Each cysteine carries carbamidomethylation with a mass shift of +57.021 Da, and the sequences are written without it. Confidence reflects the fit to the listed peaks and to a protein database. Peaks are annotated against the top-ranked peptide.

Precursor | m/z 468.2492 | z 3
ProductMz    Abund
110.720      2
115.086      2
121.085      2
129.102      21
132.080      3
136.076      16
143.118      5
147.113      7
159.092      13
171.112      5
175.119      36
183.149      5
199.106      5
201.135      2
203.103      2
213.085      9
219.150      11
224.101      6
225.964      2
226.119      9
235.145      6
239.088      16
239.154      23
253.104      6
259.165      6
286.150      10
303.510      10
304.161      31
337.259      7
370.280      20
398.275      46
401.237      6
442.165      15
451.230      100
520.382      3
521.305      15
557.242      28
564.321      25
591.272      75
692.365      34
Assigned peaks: 175.119 y1 | 304.161 y2 | 451.230 y3 | 226.119 y3++ | 398.275 b4 | 286.150 y2-H2O | 370.280 a4
Best candidate: KVGLPDDNLFER, 90%
PTMs: none
Molecular formula: C62H99N17O20
Theoretical neutral mass: 1401.7252 Da
Error: +0.4 ppm
Bonds covered: 4 of 11
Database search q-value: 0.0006
Organism: Chlamydomonas reinhardtii
Neutral mass: 1401.726 Da

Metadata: organism=Chlamydomonas reinhardtii. The sample: material: cells, membrane-enriched pellet; treatment: control (UV-B blocked); time: 16 h; medium: High Salt Medium. The proteins had been digested by trypsin. What were the spectra measured on? Q Exactive HF.